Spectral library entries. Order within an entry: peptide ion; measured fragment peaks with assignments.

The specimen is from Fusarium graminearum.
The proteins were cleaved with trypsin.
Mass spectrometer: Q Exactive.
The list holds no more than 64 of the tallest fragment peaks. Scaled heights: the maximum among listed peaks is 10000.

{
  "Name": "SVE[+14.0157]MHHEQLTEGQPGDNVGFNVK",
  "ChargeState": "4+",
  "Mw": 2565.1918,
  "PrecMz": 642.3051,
  "peaks": {"186.088": [1105, "GQ internal"], "186.124": 938, "187.108": [1080, "b2"], "197.129": 690, "205.098": [626, "GF internal"], "231.098": [1567, "TE internal"], "246.182": [946, "y2"], "270.109": [3809, "PGD internal"], "288.120": [905, "TEG internal"], "298.176": 680, "319.140": [1914, "GFN internal"], "330.167": [1664, "b3"], "339.130": 1008, "343.199": [845, "y3-NH3"], "360.225": [1511, "y3"], "367.126": 849, "384.152": [2903, "PGDN internal"], "390.214": 959, "418.208": [936, "NVGF internal"], "455.228": 605, "482.720": 761, "483.219": [1411, "PGDNV internal"], "496.718": [4297, "b8(2+)"], "507.295": [967, "y4"], "515.257": [1332, "y10-NH3(2+)"], "523.769": [4177, "y10(2+)"], "539.262": 1316, "553.260": [2532, "b9(2+)"], "564.316": [10000, "y5"], "571.325": 1205, "594.778": [4199, "b10-H2O(2+)"], "598.266": [812, "b5"], "603.782": [2335, "b10(2+)"], "659.302": [2024, "b11-H2O(2+)"], "663.385": [2019, "y6"], "668.305": [2385, "b11(2+)"], "678.298": 650, "687.809": [802, "b12-H2O(2+)"], "688.312": [1198, "b12-H2O(2+) M+1"], "696.817": [2479, "b12(2+)"], "705.330": 2405, "735.324": [1038, "b6"], "752.334": [812, "b13-NH3(2+)"], "760.845": [1439, "b13(2+)"], "761.347": [1492, "b13(2+) M+1"], "777.432": [2070, "y7"], "778.445": 887, "806.328": 891, "815.393": 809, "864.371": [1835, "b7"], "886.422": 1368, "892.453": [1880, "y8"], "932.442": [1193, "y9-NH3"], "949.476": [2654, "y9"], "992.429": [2959, "b8"], "1029.496": [756, "y10-NH3"], "1046.533": [2754, "y10"], "1105.514": [3000, "b9"], "1188.541": [982, "b10-H2O"], "1206.549": 1014, "1335.584": 620, "1392.637": [925, "b12"], "1520.700": 703, "1521.709": 754}
}
Reliability: very likely, 90%